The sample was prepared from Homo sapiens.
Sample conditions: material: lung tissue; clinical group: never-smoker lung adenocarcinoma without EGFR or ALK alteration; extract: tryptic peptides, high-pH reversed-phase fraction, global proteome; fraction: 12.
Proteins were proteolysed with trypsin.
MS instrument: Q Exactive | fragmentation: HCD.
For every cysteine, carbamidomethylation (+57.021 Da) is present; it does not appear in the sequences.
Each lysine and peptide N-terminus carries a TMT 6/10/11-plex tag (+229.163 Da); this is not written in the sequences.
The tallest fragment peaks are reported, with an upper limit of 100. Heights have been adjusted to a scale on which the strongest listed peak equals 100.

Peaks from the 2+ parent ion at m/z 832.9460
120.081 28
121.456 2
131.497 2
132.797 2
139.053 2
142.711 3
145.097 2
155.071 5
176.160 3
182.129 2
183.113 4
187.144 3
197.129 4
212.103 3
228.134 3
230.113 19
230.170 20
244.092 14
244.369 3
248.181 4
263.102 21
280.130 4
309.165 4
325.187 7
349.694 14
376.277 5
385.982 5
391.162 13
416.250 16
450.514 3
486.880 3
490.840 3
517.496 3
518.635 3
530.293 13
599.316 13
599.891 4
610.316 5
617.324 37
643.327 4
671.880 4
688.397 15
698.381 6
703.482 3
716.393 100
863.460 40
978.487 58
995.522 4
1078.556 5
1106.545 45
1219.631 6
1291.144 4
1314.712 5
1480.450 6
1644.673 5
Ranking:
#1 WNSVFDQLTQVV (0.99)
Modified residues: only the fixed ones | Precursor mass error: +0.1 ppm | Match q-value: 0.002 | Specificity: one end was not made by the enzyme
Marked peaks: 120.081 imm(F) | 212.103 internal TQ-H2O | 228.134 internal QV | 230.113 internal TQ | 230.170 whole tag | 244.092 internal DQ | 263.102 internal FD | 391.162 internal FDQ | 416.250 b1 | 530.293 b2 | 599.316 b3-H2O | 617.324 b3 | 688.397 a4 | 698.381 b4-H2O | 716.393 b4 | 863.460 b5 | 978.487 b6 | 1078.556 a7 | 1106.545 b7 | 1219.631 b8